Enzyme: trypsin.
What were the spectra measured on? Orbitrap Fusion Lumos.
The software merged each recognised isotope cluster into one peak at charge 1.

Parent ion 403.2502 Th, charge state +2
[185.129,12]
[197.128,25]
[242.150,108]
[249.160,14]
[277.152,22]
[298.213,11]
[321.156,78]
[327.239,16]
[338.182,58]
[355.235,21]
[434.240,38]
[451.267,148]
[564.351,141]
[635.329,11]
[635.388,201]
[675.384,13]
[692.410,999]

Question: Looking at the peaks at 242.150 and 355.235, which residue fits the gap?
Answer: The separation is 113.085, consistent with leucine or isoleucine (L/I) at residue mass 113.084.

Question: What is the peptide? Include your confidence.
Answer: IGALLYR
Confidence: confident, 99%
Also possible: none close

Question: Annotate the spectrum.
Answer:
mz,ion
185.129,int(AL)
242.150,b3
249.160,int(LY-CO)
277.152,int(LY)
298.213,int(ALL)
321.156,y2-NH3
327.239,a4
338.182,y2
355.235,b4
434.240,y3-NH3
451.267,y3
564.351,y4
635.388,y5
675.384,y6-NH3
692.410,y6

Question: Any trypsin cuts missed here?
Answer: Count: 0.

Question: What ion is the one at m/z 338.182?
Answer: m/z 338.182 is due to y2, that is, the last 2 residues (YR), charge 1+.

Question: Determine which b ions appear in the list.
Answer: b3 and b4.

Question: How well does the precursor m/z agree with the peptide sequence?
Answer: +0.1 ppm, based on a calculated m/z of 403.2502.